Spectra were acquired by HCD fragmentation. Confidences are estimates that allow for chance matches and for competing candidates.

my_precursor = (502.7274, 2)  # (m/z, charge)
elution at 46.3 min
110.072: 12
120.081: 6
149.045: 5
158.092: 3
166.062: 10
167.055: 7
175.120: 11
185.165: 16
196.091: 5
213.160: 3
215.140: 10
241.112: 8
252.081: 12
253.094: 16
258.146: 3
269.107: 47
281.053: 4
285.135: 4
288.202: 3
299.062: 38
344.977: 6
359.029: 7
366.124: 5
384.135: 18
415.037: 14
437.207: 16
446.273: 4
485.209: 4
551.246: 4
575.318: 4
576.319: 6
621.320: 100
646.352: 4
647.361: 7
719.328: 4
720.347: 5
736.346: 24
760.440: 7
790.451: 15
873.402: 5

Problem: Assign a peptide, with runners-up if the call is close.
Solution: MHDPFAMR, probability 0.98

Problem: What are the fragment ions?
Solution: y_1 (175.120) | y_5 (621.320) | y_6 (736.346) | y_7 (873.402) | y_7²⁺ (437.207) | b_2 (269.107) | b_3 (384.135) | y_1-NH3 (158.092) | b_3-H2O (366.124) | a_2 (241.112) | internal-HD (253.094) | Imm-H (110.072) | Imm-F (120.081)

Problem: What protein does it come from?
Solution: Phosphoenolpyruvate carboxykinase, cytosolic [GTP] (PCK1, P35558), residues 476 to 483; the same sequence is also encoded elsewhere (other genes: 1).

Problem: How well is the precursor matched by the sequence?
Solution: The error is +3.4 ppm, given a calculated m/z of 502.7257.

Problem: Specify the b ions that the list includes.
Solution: b2 and b3.